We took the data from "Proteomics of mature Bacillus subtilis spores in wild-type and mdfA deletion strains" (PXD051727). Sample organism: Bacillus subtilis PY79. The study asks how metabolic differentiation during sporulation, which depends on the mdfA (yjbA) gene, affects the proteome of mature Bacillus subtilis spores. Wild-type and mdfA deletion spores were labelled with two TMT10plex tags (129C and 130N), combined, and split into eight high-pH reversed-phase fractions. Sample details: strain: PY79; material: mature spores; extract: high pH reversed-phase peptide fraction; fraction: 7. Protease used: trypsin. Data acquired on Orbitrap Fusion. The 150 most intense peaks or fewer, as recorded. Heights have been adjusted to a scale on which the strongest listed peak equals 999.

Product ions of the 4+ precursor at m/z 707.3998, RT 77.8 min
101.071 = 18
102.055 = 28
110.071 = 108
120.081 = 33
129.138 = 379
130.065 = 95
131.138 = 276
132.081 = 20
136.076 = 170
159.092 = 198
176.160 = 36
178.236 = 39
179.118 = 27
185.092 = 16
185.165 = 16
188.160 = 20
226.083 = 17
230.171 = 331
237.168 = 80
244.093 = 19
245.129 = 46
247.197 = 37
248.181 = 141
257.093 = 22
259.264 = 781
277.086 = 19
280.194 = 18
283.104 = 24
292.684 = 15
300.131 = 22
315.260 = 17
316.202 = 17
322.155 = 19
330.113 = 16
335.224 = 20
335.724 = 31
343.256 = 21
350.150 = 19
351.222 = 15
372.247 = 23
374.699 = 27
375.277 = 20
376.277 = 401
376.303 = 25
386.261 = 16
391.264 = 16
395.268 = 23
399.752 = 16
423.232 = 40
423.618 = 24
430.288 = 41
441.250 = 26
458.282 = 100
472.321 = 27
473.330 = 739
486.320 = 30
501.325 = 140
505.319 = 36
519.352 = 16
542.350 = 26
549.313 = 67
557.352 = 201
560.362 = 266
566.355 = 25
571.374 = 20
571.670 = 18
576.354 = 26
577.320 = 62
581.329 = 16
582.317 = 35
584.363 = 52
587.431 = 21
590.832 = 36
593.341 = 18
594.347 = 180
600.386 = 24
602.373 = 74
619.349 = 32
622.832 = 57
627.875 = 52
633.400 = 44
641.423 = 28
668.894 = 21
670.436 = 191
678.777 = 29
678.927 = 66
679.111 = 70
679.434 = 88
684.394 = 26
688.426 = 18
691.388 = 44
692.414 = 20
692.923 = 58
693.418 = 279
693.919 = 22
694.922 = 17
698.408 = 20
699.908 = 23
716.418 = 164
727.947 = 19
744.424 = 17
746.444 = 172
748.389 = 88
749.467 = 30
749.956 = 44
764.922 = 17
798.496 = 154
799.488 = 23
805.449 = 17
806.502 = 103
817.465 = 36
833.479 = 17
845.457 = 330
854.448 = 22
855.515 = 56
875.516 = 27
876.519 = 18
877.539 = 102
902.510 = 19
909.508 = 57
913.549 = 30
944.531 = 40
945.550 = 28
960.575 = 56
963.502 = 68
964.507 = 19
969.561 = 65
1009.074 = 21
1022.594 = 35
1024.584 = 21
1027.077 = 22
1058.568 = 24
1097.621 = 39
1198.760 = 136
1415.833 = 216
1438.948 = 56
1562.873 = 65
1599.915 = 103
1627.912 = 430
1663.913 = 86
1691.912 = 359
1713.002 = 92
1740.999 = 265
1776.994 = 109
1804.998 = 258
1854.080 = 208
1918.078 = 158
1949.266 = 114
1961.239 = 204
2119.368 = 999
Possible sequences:
* [TMT6plex]-SLATNEVNK[TMT6plex]M[Oxidation]EILYWSPK[TMT6plex] [high]
Formula: C120[13C]12H211N26[15N]3O36S
Error: +3.4 ppm
Bond coverage: 16 of 17
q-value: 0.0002
Protein's organism: Bacillus subtilis
Neutral mass: 2825.570 Da
Residues the ladder does not order: S1-L2
Interpreted peaks: 473.33 (y2); 1627.91 (b11-CH4SO); 376.28 (y1); 129.14 (tag reporter); 1691.91 (b11); 230.17 (whole tag); 845.46 (b6); 131.14 (tag reporter); 560.36 (y3); 1741.00 (b12-CH4SO); 1805.00 (b12); 1415.83 (b9); 1854.08 (b13-CH4SO); 159.09 (imm W); 746.44 (y4); 136.08 (imm Y); 716.42 (b5); 1918.08 (b13); 501.33 (b3); 1776.99 (a12); 748.39 (internal-NK[TMT6plex]M[Oxidation]E); 1663.91 (a11); 237.17 (y2²⁺); 602.37 (b4); 1562.87 (b10); 909.51 (y5); 584.36 (b4-H2O); 430.29 (b2); 944.53 (b7); 817.47 (a6); 1022.59 (y6); 582.32 (y15⁴⁺); 619.35 (internal-NK[TMT6plex]M[Oxidation]); 102.06 (imm E); 542.35 (y3-H2O); 1058.57 (b8); 699.91 (b9-NH3²⁺); 698.41 (b5-H2O); 571.37 (internal-VNK[TMT6plex]); 688.43 (a5)